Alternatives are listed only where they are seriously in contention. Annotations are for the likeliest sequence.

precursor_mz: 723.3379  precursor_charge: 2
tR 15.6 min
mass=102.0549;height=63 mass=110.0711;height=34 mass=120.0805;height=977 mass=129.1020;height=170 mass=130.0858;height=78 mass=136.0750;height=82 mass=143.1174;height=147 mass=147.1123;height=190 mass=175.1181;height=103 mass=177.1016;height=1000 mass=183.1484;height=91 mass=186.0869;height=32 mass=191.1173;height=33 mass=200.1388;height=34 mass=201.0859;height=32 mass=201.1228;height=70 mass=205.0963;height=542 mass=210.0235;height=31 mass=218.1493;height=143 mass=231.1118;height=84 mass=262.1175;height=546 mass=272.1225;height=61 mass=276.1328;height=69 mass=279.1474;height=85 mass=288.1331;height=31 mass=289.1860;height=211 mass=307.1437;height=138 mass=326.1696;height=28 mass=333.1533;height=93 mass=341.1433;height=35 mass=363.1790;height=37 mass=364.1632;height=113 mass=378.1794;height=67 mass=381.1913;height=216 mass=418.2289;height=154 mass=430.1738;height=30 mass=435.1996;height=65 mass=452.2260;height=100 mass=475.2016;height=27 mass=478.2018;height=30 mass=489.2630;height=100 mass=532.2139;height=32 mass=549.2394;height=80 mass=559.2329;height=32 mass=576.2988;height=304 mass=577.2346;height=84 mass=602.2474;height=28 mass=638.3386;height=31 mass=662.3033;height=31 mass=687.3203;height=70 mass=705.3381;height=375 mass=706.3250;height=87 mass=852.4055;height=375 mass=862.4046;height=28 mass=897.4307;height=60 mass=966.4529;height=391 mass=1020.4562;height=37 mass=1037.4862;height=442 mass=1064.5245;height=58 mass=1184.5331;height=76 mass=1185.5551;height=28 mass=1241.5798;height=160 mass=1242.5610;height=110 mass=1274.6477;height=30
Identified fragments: 102.0549 imm E, 120.0805 imm F, 129.1020 y1-H2O, 130.0858 y1-NH3, 147.1123 y1, 177.1016 a2, 186.0869 internal AN, 200.1388 y2-H2O, 201.0859 internal AE, 201.1228 y2-NH3, 205.0963 b2, 218.1493 y2, 262.1175 b3, 272.1225 internal AEA, 276.1328 internal GFA, 289.1860 y3, 333.1533 internal FAN, 418.2289 y4, 489.2630 y5, 576.2988 y6, 577.2346 b6-NH3, 705.3381 y7, 852.4055 y8, 966.4529 y9, 1020.4562 y10-NH3, 1037.4862 y10, 1241.5798 y12
Possible sequences:
#1 GFGFANFESAEAAK | 99%
Monoisotopic mass: 1444.6623 Da
Error: -0.7 ppm
Bond coverage: 12 of 13
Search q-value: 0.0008
Protein match: Polyadenylate-binding protein 1-A (pabpc1A, Q54BM2)
Protein positions: 229-242
Protein's organism: Dictyostelium discoideum
Order taken from the database: G1-F2

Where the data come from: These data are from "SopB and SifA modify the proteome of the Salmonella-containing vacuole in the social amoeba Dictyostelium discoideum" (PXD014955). The study's record names Dictyostelium discoideum and Salmonella enterica subsp. enterica serovar Typhimurium str. 14028S. Sample conditions: fraction: gel slice 5. Enzyme used for proteolysis: trypsin. Fragmentation by HCD; spectra measured on Q Exactive.